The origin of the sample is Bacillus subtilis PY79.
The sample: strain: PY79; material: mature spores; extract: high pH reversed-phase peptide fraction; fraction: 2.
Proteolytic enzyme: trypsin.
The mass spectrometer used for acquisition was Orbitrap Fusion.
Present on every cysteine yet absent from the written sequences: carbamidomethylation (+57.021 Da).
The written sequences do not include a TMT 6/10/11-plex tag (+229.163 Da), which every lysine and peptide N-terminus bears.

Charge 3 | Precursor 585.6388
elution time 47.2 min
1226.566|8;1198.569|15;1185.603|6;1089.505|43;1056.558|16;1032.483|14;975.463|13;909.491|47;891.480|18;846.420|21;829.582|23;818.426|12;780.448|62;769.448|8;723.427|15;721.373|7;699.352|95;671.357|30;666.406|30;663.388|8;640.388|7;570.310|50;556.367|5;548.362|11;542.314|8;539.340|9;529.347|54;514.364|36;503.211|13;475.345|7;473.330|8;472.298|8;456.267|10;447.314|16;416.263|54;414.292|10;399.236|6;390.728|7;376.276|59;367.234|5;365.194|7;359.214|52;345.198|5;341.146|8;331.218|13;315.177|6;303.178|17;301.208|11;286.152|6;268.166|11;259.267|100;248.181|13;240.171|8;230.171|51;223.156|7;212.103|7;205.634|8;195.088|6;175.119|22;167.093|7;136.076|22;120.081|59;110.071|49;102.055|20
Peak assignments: imm. E 102.055 | imm. H 110.071 | imm. F 120.081 | internal GH-CO 167.093 | y1 175.119 | internal GH 195.088 | internal PN 212.103 | tag ion 230.171 | y3-NH3 286.152 | y3 303.178 | a1 331.218 | internal PNE 341.146 | b1 359.214 | internal GGHI 365.194 | y8²⁺ 390.728 | y4-NH3 399.236 | y4 416.263 | b2 456.267 | y5 529.347 | a3 542.314 | b3 570.310 | y6 666.406 | a4 671.357 | b4 699.352 | y7 723.427 | y8 780.448 | a5 818.426 | b5 846.420 | y9-H2O 891.480 | y9 909.491 | b6 975.463 | b7 1032.483 | y10 1056.558 | b8 1089.505 | y11 1185.603 | a9 1198.569 | b9 1226.566
Rank 1: EPNEFEGGHILGAR
Chance of being right: 0.99
Alternative assignments: none
Formula: C74[13C]4H120N21[15N]O24 | Theoretical neutral mass: 1753.8950 Da | Mass error: -0.3 ppm | Intensity explained: 69% | Cleavages seen: 12 of 13 | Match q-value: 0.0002 | Source protein: Uncharacterized protein YqhL (yqhL, P54510) | Protein's organism: Bacillus subtilis | Stretches of unproven order: G12-A13